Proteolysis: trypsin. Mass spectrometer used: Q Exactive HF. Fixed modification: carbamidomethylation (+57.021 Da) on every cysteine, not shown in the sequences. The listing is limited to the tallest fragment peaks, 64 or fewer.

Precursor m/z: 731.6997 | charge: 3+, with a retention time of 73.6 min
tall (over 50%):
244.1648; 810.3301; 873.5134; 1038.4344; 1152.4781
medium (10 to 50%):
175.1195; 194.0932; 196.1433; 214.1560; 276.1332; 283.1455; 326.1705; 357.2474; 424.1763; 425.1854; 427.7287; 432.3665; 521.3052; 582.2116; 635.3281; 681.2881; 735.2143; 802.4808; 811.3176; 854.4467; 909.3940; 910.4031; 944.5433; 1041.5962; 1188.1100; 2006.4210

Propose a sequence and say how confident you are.
  [+42.0106]-SEHGEVEVENPAAAFQVLPK (near certain)

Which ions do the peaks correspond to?
244.16 is y2; 357.25 is y3; 802.48 is y7; 873.51 is y8; 944.54 is y9; 1041.60 is y10; 521.31 is y10++; 582.21 is b5; 681.29 is b6; 810.33 is b7; 909.39 is b8; 1038.43 is b9; 1152.48 is b10; 910.40 is b17-NH3++; 276.13 is int. FQ

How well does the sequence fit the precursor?
The calculated m/z is 731.6989, so the error is +1.1 ppm.